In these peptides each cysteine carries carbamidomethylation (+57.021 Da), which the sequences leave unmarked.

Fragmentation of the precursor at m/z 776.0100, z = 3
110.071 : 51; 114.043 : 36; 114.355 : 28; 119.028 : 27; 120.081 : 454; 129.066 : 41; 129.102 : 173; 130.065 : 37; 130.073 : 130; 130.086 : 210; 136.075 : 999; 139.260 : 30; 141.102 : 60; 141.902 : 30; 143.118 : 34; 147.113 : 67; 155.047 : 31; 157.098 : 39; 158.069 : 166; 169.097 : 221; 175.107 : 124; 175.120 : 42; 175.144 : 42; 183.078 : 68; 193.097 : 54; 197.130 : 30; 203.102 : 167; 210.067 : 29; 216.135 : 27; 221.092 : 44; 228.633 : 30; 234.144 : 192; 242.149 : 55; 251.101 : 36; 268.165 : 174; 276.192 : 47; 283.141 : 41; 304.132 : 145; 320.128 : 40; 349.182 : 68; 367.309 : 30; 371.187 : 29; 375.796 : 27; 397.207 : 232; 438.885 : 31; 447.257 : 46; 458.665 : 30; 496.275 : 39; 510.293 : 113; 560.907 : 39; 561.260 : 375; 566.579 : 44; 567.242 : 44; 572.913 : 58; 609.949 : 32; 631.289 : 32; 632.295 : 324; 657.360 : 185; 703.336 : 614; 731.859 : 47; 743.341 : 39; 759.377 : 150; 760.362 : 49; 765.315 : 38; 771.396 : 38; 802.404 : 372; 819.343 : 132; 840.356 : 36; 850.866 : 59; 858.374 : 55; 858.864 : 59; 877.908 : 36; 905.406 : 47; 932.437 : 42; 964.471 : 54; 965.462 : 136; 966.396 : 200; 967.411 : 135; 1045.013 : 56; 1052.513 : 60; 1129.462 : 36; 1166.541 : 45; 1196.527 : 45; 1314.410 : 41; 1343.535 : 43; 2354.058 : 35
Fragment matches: 175.120: y1 +R, 349.182: y3 +SS, 561.260: y5 +PD, 632.295: y6 +A, 703.336: y7 +A, 802.404: y8 +V, 965.462: y9 +Y, 1052.513: y10 +S, 819.343: b7, 966.396: b8 +F, 1129.462: b9 +Y, 320.128: b6-NH3++, 1343.535: b12-NH3, 141.102: int(AP-CO), 169.097: int(AP), 193.097: int(GY-CO), 221.092: int(GY), 242.149: int(VAA), 251.101: int(SY), 110.071: imm H, 120.081: imm F, 136.075: imm Y
Sequences that fit:
1. AHQDFGYFYGSSYVAAPDSSR via the M+1 peak - fairly confident, 90%
PTMs: none
Theoretical neutral mass: 2324.0134 Da
Source protein: Beta-ureidopropionase (UPB1, Q9UBR1)
Residues: 306-326
Neutral mass: 2325.008 Da (M+1 peak)

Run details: The sample under study is from Homo sapiens. Proteins were proteolysed with trypsin. Frag. method: HCD.